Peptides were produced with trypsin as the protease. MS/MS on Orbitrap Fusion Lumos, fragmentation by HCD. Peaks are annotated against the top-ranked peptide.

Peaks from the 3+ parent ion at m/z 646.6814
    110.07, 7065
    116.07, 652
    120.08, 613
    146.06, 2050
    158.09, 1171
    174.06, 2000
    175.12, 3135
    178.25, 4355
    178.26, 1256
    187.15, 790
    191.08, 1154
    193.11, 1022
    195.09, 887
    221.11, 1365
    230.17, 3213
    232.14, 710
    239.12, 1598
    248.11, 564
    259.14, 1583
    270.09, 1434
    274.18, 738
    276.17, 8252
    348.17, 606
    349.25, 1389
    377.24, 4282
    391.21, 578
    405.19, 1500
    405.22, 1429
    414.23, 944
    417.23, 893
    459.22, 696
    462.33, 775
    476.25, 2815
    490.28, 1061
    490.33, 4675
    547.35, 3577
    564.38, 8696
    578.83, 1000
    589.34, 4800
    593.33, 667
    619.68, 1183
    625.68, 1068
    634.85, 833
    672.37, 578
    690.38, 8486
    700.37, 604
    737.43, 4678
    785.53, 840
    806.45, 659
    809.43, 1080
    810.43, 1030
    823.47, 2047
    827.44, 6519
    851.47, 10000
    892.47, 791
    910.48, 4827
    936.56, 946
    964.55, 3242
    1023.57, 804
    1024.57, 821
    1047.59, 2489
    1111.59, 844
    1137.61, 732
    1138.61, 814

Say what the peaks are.
175.12 y1, 276.17 y2, 476.25 y4, 589.34 y5, 690.38 y6, 827.44 y7, 414.23 y7 2+, 377.24 b1, 490.33 b2, 547.35 b3, 737.43 b4, 851.47 b5, 964.55 b6, 1111.59 b7, 158.09 y1-NH3, 259.14 y2-NH3, 459.22 y4-NH3, 672.37 y6-H2O, 809.43 y7-H2O, 810.43 y7-NH3, 405.22 y7-H2O 2+, 910.48 y8-CH4SO, 1023.57 y9-CH4SO, 1137.61 y10-CH4SO, 1047.59 b7-CH4SO, 349.25 a1, 462.33 a2, 823.47 a5, 936.56 a6, 221.11 HT-H2O internal, 239.12 HT internal, 248.11 GW[Trp->Kynurenin] internal, 110.07 immonium H, 120.08 immonium F, 230.17 intact tag, 1024.57 y9-CH4SO isotope, 1138.61 y10-CH4SO isotope

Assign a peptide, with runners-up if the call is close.
[TMT6plex]-FIGW[Trp->Kynurenin]NLM[Oxidation]HTLAETR - 0.90

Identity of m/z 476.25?
The annotation at m/z 476.25 is y4, which stands for the last 4 residues (AETR), charge 1+.

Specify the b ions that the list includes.
b1, b2, b3, b4, b5, b6 and b7.